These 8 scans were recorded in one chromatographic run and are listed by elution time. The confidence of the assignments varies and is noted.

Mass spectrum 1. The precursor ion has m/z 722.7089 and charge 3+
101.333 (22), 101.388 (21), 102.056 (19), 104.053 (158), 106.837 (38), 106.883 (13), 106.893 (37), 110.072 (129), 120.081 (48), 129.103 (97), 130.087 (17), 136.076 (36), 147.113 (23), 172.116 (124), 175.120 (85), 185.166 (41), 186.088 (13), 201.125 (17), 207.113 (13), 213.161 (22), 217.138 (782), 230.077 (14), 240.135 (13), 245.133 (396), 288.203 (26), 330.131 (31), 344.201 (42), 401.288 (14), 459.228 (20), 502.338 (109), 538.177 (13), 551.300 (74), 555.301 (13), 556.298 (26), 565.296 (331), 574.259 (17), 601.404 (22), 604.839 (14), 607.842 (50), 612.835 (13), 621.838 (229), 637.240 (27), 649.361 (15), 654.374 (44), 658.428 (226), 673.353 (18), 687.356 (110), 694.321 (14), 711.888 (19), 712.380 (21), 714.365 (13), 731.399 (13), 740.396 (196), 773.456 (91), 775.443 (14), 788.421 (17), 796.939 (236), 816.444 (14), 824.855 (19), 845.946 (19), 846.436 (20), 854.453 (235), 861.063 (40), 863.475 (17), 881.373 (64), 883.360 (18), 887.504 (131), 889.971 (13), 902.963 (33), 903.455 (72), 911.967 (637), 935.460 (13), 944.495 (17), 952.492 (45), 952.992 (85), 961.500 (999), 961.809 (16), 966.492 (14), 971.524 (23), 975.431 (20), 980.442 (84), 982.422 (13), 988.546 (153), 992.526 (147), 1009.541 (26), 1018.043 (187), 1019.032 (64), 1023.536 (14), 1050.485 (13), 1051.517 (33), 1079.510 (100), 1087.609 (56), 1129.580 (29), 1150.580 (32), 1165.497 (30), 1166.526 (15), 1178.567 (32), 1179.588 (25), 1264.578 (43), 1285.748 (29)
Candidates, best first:
  MLVDDLGDVVVTNDGVTILR and a sodium ion in place of a proton (+21.982 Da), position not fixed by the fragments - good, 90%
Fragment annotation:
  104.053 imm(M)
  175.120 y_1
  185.166 int LV-CO
  201.125 int VT
  213.161 int LV
  217.138 a_2
  230.077 int ND
  245.133 b_2
  288.203 y_2
  330.131 int VDD
  344.201 b_3
  401.288 y_3
  459.228 b_4
  502.338 y_4
  574.259 b_5
  601.404 y_5
  658.428 y_6
  711.888 y_13²⁺
  740.396 y_14²⁺
  773.456 y_7
  788.421 y_15-NH3²⁺
  796.939 y_15²⁺
  845.946 y_16-NH3²⁺
  854.453 y_16²⁺
  881.373 b_8
  887.504 y_8
  902.963 y_17-H2O²⁺
  903.455 y_17-NH3²⁺
  911.967 y_17²⁺
  952.492 y_18-H2O²⁺
  952.992 y_18-NH3²⁺
  961.500 y_18²⁺
  971.524 y_9-NH3
  980.442 b_9
  988.546 y_9
  1018.043 y_19²⁺
  1051.517 a_10
  1079.510 b_10
  1087.609 y_10
  1285.748 y_12

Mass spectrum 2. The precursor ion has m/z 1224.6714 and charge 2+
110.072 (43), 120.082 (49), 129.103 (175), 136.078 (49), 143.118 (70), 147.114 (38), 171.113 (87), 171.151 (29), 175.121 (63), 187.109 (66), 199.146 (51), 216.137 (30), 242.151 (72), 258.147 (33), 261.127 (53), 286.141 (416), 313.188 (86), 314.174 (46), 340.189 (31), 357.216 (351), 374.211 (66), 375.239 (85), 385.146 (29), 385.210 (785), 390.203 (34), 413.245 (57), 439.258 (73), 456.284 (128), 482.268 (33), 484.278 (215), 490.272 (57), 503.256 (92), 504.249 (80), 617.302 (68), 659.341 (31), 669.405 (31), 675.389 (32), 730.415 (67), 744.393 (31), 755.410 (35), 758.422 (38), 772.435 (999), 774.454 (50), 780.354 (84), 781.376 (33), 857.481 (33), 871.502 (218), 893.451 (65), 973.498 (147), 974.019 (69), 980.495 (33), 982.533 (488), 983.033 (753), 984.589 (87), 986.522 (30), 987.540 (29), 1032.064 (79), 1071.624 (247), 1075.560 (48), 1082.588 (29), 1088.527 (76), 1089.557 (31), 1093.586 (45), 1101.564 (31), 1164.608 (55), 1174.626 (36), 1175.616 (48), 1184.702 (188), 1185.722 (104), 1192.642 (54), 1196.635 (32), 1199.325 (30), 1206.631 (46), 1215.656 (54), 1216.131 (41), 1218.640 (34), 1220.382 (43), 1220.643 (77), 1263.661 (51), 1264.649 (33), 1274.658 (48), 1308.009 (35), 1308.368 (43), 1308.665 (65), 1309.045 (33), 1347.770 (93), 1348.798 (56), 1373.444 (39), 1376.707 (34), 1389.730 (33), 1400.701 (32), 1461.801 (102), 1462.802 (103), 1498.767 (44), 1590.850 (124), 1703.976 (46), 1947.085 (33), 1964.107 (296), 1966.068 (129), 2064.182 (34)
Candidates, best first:
  VADVVPYLENYLSLVPGKDTVR isolated at M+1 - firm, 99%
Fragment annotation:
  136.078 imm(Y)
  143.118 a_2
  171.113 b_2
  171.151 int VV-CO
  175.121 y_1
  199.146 int VV
  258.147 a_3
  261.127 int PY
  286.141 b_3
  314.174 int DVV
  357.216 a_4
  374.211 int PYL
  375.239 y_3
  385.210 b_4
  456.284 a_5
  484.278 b_5
  503.256 int PYLE
  675.389 y_6
  744.393 b_7
  755.410 y_7-NH3
  772.435 y_7
  780.354 int PYLENY
  857.481 b_8
  871.502 y_8
  974.019 y_17-NH3²⁺
  982.533 y_17²⁺
  983.033 y_17²⁺+i
  984.589 y_9
  986.522 b_9
  1032.064 y_18²⁺
  1071.624 y_10
  1174.626 y_21²⁺
  1184.702 y_11
  1215.656 p-NH3²⁺
  1347.770 y_12
  1376.707 b_12
  1461.801 y_13
  1462.802 y_13+i
  1590.850 y_14

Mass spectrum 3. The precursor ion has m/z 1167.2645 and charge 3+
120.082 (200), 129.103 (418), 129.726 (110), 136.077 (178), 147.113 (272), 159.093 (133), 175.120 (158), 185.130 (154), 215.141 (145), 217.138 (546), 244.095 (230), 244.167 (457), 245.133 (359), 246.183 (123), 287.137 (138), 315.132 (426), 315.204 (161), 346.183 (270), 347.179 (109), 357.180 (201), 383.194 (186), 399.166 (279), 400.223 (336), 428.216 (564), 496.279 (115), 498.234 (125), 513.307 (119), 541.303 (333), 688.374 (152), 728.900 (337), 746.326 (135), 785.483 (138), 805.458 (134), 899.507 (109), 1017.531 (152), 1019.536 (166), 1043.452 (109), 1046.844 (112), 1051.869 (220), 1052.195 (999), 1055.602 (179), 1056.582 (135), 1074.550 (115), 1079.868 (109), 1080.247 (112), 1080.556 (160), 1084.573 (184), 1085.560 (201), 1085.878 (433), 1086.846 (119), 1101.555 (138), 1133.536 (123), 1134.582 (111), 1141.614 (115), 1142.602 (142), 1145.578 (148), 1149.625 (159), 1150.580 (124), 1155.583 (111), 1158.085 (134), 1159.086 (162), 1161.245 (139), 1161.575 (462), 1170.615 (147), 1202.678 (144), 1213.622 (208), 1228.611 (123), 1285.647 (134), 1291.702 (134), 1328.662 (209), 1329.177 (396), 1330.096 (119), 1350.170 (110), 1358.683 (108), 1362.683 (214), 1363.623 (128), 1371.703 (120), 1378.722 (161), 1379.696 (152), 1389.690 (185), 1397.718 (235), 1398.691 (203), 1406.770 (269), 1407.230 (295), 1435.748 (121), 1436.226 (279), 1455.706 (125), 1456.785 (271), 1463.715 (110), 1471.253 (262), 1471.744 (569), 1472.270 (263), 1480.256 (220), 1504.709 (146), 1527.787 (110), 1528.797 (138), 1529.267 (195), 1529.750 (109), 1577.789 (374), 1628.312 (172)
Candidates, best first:
  MITPWDVSDDLDYKKTMEQ[Deamidated]FGVNPISEIVK - fair, 70%
Fragment annotation:
  120.082 imm(F)
  129.103 y_1-H2O
  136.077 imm(Y)
  147.113 y_1
  159.093 imm(W)
  217.138 a_2
  245.133 b_2
  246.183 y_2
  346.183 b_3
  399.166 int PWD
  785.483 y_7
  899.507 y_8
  1052.195 y_27³⁺
  1055.602 y_10
  1056.582 y_18²⁺
  1085.878 y_28³⁺
  1161.245 p-H2O³⁺
  1161.575 p-NH3³⁺
  1170.615 y_20²⁺
  1202.678 y_11
  1285.647 y_22²⁺
  1329.177 y_23²⁺
  1378.722 y_24²⁺
  1436.226 y_25²⁺
  1529.267 y_26²⁺
  1577.789 y_27²⁺
  1628.312 y_28²⁺

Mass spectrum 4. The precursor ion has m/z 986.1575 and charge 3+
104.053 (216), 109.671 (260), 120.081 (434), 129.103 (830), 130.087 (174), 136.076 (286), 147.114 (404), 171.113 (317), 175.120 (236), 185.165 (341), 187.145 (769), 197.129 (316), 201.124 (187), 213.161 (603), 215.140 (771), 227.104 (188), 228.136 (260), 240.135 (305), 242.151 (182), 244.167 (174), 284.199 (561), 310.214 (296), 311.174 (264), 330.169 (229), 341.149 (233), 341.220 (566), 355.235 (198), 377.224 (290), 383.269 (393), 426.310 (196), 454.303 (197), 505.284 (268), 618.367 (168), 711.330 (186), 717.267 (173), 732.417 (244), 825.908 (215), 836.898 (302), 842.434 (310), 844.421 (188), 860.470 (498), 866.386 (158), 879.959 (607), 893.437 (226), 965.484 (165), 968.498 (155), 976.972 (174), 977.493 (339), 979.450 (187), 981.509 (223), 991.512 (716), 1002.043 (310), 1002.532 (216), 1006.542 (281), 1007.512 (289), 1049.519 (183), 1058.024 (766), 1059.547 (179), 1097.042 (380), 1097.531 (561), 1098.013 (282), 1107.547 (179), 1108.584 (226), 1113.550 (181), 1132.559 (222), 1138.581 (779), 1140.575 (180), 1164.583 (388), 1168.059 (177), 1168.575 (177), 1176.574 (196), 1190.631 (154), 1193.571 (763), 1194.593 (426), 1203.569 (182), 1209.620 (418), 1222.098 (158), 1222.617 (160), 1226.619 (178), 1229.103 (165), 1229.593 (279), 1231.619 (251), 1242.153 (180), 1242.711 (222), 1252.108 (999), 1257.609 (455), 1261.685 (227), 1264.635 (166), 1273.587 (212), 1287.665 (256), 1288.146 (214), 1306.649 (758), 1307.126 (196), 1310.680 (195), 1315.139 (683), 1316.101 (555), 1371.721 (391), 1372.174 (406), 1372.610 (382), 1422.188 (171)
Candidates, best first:
  ITIDGENVTLDLPENTAFMQNLQMVK plus a sodium ion in place of a proton (+21.982 Da), site not determined - good, 90%
Fragment annotation:
  104.053 imm(M)
  120.081 imm(F)
  129.103 y_1-H2O
  130.087 y_1-NH3
  147.114 y_1
  187.145 a_2
  197.129 b_2-H2O
  215.140 b_2
  310.214 b_3-H2O
  330.169 int TID
  341.149 int PEN
  377.224 y_3
  505.284 y_4
  618.367 y_5
  732.417 y_6
  825.908 y_14²⁺
  842.434 b_8
  860.470 y_7
  991.512 y_8
  1049.519 y_18-NH3²⁺
  1058.024 y_18²⁺
  1107.547 y_19²⁺
  1138.581 y_9
  1164.583 y_20²⁺
  1193.571 b_11
  1209.620 y_10
  1229.103 y_21²⁺
  1257.609 y_22²⁺
  1306.649 b_12
  1310.680 y_11
  1422.188 y_25²⁺

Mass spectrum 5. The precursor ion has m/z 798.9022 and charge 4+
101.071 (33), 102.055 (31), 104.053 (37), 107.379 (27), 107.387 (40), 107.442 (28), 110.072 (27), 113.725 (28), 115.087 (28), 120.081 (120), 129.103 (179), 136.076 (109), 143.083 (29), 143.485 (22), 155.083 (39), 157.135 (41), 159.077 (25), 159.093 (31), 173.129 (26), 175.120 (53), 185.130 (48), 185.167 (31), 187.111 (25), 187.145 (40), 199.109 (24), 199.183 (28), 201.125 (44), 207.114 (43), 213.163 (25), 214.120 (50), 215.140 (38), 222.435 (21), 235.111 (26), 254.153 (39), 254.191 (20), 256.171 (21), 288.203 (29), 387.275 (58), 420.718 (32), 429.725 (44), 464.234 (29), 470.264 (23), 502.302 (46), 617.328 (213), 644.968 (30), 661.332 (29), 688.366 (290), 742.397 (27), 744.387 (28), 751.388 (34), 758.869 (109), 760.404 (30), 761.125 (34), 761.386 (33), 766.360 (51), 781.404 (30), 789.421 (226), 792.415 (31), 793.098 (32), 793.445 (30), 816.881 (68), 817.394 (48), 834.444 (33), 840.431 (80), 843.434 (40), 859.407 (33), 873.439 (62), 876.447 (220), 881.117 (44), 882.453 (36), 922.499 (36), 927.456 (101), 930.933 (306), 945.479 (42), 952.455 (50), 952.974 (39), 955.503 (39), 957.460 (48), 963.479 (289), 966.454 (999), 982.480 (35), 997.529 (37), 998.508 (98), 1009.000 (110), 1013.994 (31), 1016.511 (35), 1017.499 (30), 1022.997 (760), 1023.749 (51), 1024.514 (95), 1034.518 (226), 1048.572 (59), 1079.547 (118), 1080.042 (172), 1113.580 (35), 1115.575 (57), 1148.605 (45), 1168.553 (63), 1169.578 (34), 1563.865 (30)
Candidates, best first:
  SFYDELARWPHETLDALIASSTADDVLR isolated at M+1 - firm, 99%
Fragment annotation:
  102.055 imm(E)
  110.072 imm(H)
  120.081 imm(F)
  136.076 imm(Y)
  157.135 int LA-CO
  159.077 int AS
  159.093 imm(W)
  175.120 y_1
  185.130 int LA
  185.167 int VL-CO
  187.145 int TL-CO
  207.114 a_2
  213.163 int VL
  215.140 int TL
  235.111 b_2
  288.203 y_2
  387.275 y_3
  429.725 y_8-H2O²⁺
  502.302 y_4
  617.328 y_5
  688.366 y_6
  766.360 b_12²⁺
  789.421 y_7
  816.881 b_13²⁺
  876.447 y_8
  930.933 b_15²⁺
  945.479 y_9-H2O
  957.460 b_16-H2O²⁺
  963.479 y_9
  966.454 b_16²⁺
  982.480 b_8
  1013.994 b_17-H2O²⁺
  1016.511 y_10-H2O
  1017.499 y_10-NH3
  1022.997 b_17²⁺
  1034.518 y_10
  1079.547 b_18²⁺
  1080.042 b_18²⁺+i
  1168.553 b_9

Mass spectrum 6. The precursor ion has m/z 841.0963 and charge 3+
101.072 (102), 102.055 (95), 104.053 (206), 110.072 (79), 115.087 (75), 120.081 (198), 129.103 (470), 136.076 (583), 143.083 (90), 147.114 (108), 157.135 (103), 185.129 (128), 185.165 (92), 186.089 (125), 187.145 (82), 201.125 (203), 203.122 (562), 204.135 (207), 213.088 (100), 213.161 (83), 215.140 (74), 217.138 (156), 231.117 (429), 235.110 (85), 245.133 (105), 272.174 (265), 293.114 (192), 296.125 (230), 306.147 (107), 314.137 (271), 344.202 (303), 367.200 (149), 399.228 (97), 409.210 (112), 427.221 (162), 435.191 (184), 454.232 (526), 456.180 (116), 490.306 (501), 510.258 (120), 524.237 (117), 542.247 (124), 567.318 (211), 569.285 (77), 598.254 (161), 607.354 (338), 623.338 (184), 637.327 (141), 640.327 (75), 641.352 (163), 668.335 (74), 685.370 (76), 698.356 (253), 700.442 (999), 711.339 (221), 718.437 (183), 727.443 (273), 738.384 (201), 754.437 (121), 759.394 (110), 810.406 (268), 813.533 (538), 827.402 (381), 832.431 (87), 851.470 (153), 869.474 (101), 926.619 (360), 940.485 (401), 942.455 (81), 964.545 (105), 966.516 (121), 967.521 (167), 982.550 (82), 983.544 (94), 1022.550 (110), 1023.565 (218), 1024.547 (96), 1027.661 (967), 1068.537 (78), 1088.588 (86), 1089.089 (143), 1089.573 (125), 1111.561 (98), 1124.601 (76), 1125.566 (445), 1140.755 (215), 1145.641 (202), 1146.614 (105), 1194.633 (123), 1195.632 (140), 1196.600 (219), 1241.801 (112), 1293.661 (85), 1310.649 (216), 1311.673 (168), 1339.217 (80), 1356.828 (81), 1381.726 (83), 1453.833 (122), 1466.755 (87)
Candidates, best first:
  AAYEYLVMLGVNAGQLEMISYGK isolated at M+1 - firm, 99%
Fragment annotation:
  101.072 imm(Q)
  102.055 imm(E)
  104.053 imm(M)
  115.087 a_2
  129.103 y_1-H2O
  136.076 imm(Y)
  143.083 b_2
  147.114 y_1
  204.135 y_2
  306.147 b_3
  344.202 int LVM
  367.200 y_3
  435.191 b_4
  454.232 y_4
  456.180 int YEY
  567.318 y_5
  598.254 b_5
  698.356 y_6
  711.339 b_6
  810.406 b_7
  827.402 y_7
  940.485 y_8
  1068.537 y_9
  1111.561 b_10
  1125.566 y_10
  1196.600 y_11
  1310.649 y_12

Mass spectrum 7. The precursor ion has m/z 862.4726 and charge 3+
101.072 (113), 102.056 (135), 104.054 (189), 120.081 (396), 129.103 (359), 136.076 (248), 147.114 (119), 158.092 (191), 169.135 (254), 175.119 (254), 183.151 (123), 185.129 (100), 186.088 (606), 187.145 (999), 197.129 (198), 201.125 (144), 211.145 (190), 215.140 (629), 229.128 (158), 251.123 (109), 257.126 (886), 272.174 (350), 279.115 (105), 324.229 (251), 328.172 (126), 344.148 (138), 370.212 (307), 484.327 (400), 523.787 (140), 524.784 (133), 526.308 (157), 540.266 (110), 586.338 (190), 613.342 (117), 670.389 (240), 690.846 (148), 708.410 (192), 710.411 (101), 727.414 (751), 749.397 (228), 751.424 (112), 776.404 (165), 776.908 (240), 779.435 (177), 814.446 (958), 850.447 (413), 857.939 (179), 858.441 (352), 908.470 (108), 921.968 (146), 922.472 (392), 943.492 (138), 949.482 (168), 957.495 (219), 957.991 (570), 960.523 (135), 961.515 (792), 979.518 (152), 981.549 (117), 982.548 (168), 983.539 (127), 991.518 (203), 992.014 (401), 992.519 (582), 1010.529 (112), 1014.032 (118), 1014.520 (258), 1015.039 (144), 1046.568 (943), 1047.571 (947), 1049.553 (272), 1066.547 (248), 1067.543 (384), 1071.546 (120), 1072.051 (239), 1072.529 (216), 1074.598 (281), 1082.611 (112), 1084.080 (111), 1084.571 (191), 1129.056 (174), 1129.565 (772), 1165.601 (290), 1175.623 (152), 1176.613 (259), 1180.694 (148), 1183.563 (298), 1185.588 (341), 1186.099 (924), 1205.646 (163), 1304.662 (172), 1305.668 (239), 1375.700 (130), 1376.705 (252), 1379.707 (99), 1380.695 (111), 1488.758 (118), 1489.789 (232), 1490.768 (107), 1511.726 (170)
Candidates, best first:
  NAALPILMASILAEEPVTYTNVPR isolated at M+2 - firm, 99%
Fragment annotation:
  102.056 imm(E)
  104.054 imm(M)
  136.076 imm(Y)
  158.092 a_2
  175.119 y_1
  186.088 b_2
  229.128 a_3
  257.126 b_3
  272.174 y_2
  324.229 int LPI
  370.212 b_4
  523.787 y_9²⁺
  526.308 int PILMA
  586.338 y_5
  613.342 int PILMAS
  749.397 y_6
  850.447 y_7
  982.548 b_10
  1046.568 y_9
  1047.571 y_9+i
  1175.623 y_10
  1304.662 y_11
  1305.668 y_11+i
  1375.700 y_12
  1376.705 y_12+i
  1488.758 y_13

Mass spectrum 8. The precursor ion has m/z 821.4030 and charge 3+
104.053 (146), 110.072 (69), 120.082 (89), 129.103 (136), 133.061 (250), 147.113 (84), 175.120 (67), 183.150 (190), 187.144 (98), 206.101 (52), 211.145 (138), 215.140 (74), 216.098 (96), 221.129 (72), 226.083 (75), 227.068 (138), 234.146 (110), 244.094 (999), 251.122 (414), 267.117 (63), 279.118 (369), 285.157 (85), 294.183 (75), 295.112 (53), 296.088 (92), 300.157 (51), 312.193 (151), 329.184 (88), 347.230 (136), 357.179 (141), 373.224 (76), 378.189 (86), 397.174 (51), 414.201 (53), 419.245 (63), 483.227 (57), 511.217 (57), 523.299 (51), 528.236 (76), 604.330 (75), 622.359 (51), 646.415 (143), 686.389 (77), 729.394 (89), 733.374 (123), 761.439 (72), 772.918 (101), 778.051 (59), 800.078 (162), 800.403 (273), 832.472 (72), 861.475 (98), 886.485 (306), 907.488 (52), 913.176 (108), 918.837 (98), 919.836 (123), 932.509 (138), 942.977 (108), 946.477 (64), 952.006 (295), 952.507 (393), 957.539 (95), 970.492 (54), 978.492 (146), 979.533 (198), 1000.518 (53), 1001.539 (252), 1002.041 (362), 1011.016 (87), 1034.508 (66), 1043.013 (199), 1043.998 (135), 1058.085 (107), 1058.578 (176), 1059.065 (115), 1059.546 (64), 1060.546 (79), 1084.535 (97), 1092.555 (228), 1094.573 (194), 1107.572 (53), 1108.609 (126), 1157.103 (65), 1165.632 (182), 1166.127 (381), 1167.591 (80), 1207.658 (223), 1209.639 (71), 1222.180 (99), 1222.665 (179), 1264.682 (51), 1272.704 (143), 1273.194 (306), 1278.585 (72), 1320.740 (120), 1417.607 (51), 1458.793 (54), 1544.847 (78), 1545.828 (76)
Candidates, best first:
  MFVEALEEIAM[Oxidation]DIAKEAADLSK and a sodium ion in place of a proton (+21.982 Da), position not fixed by the fragments - good, 90%
Fragment annotation:
  104.053 imm(M)
  120.082 imm(F)
  129.103 y_1-H2O
  147.113 y_1
  234.146 y_2
  251.122 a_2
  279.118 b_2
  300.157 int VEA
  329.184 int AKE
  347.230 y_3
  378.189 b_3
  523.299 y_10²⁺
  604.330 y_6
  733.374 y_7
  861.475 y_8
  932.509 y_9
  942.977 y_17²⁺
  978.492 y_18²⁺
  1011.016 y_19-CH4SO²⁺
  1034.508 y_19-NH3²⁺
  1043.013 y_19²⁺
  1060.546 y_20-CH4SO²⁺
  1092.555 y_20²⁺
  1417.607 b_12

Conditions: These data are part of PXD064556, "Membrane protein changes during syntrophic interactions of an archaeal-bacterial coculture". Organisms in this study: Nitratidesulfovibrio vulgaris str. Hildenborough and Methanococcus maripaludis S2. Sample details: material: whole cells; medium: CCMA medium, anaerobic, 37 °C; time: stationary phase. The proteins underwent trypsin digestion. MS/MS on Orbitrap Exploris 480, fragmentation by HCD.